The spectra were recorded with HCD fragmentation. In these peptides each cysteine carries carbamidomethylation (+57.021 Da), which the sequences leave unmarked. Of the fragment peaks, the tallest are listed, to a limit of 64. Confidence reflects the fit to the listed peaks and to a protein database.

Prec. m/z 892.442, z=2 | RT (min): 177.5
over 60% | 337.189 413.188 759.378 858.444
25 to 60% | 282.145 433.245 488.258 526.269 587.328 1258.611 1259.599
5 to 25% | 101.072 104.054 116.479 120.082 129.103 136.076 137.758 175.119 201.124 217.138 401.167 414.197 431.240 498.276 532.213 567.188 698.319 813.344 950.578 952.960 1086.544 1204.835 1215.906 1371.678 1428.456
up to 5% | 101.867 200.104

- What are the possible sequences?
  {"(pyro)-QAVMIGDDIVGDVGGAQR": "confident"}

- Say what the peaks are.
  175.119 y1; 431.240 y4; 488.258 y5; 587.328 y6; 759.378 y8; 858.444 y9; 1086.544 y11; 1258.611 y13; 1371.678 y14; 282.145 b3; 413.188 b4; 526.269 b5; 698.319 b7; 813.344 b8; 498.276 a5; 200.104 int AQ; 401.167 int IGDD; 101.072 imm Q; 104.054 imm M

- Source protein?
  Phospholysine phosphohistidine inorganic pyrophosphate phosphatase (LHPP, Q9H008), residues 208 to 225.

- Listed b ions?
  b3, b4, b5, b7 and b8.

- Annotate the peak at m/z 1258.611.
  m/z 1258.611 represents y13, namely the last 13 residues (GDDIVGDVGGAQR), charge 1+.

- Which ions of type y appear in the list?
  y1, y4, y5, y6, y8, y9, y11, y13 and y14.